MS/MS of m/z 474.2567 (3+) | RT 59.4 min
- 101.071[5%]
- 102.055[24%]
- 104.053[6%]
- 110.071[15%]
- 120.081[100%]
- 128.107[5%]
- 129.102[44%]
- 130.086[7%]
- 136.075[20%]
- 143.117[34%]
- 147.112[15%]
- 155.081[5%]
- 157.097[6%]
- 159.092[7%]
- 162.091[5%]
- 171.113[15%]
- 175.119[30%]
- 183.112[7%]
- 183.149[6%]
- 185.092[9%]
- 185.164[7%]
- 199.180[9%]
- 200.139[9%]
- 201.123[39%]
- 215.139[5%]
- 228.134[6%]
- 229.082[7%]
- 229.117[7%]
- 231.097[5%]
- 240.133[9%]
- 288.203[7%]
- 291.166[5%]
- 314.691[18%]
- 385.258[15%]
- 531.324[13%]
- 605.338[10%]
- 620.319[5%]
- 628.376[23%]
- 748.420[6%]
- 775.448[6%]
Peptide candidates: {"DLTETLKSELSGK": 0.90}
Error: +1.8 ppm
Explained intensity: 26%
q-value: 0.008
Neutral mass: 1419.748 Da
Residues whose order the peaks leave open: D1-L2, T3-L6, S8-L10, S11-G12
Annotation:
102.055,Imm-E
129.102,y1-H2O
130.086,y1-NH3
147.112,y1
201.123,a2
229.117,b2
291.166,y3
620.319,y6
748.420,y7

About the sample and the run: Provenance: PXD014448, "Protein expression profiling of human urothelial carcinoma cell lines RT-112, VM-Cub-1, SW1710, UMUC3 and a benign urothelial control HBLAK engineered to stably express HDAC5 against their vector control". The analysed material came from Homo sapiens. Sample details: strain: HBLAK; material: cultured cells; genotype: empty vector control; health: benign urothelial; medium: CnT-Prime epithelial culture medium. Proteins were digested with trypsin. The mass spectrometer used was Q Exactive, with HCD as the fragmentation method.